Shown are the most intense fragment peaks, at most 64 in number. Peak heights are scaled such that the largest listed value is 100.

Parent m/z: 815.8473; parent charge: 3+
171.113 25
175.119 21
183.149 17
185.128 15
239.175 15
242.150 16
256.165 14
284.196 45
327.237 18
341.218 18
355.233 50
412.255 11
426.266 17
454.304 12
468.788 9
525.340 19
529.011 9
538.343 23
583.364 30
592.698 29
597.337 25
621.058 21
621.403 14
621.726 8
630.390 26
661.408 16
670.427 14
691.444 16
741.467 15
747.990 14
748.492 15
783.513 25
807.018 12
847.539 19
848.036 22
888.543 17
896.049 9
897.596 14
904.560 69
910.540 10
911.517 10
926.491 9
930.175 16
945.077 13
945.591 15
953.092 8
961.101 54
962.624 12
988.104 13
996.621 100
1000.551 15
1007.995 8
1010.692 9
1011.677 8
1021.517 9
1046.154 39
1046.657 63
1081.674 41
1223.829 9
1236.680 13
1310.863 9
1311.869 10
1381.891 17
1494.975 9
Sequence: VAIAVAINQAIASGK[Dimethyl]IK[Dimethyl]APVVLSR
Reliability: good, 85%
Could also be: none
Chemical formula: C112H201N31O29 | Monoisotopic mass: 2444.5206 Da | Precursor mass error: -0.2 ppm | Bonds covered: 16 of 23 | Species: Mus musculus | Measured neutral mass: 2444.520 Da
Explained peaks:
ion	m/z
y1 +R	175.12
y6	670.43
y7 +A	741.47
y8 +K[Dimethyl]	897.60
y11 +GK[Dimethyl]I	1223.83
y12 +S	1310.86
y13 +A	1381.89
y13 2+	691.44
y14 +I	1494.98
y14 2+	747.99
y15 2+ +A	783.51
y16 2+ +Q	847.54
y17 2+ +N	904.56
y18 2+ +I	961.10
y19 2+ +A	996.62
y20 2+ +V	1046.15
y21 2+ +A	1081.67
b2 +VA	171.11
b3 +I	284.20
b4 +A	355.23
b5 +V	454.30
b6 +A	525.34
y17-NH3 2+	896.05
y19-NH3 2+	988.10
a4	327.24
int. AI	185.13
int. AVA	242.15
int. AIA	256.17
y14 2+ iso1	748.49
y16 2+ iso1	848.04
y20 2+ iso1	1046.66
y12 iso1	1311.87

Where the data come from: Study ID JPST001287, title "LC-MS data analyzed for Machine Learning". Biological source: Mus musculus. Sample conditions: strain: C57BL/6; material: liver; health: healthy adult male; extract: tryptic and Lys-C peptides; mix: light and heavy dimethyl-labelled liver digest 1:1. Digestion protease: trypsin. Measured on Q Exactive.